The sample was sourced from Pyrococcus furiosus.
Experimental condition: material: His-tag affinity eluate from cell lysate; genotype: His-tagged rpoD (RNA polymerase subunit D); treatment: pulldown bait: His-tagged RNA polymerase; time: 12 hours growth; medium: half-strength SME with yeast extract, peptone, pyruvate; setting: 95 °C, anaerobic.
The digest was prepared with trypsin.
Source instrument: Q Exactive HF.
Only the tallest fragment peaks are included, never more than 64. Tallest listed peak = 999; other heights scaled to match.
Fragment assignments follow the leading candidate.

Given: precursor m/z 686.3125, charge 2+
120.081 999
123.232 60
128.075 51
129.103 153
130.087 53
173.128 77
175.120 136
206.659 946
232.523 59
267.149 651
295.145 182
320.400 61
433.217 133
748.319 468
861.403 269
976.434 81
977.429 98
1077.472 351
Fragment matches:
  175.120 y1
  433.217 y4
  748.319 y7
  861.403 y8
  976.434 y9
  1077.472 y10
  295.145 b2
  267.149 a2
  120.081 immonium F
  977.429 y9 13C
Potential peptides:
1. FFTDLGEEGNSR: 0.99
Modified residues: none; Mass error: +0.1 ppm; Protein: MEMO1 family protein PF1638 (PF1638, Q8U0F2)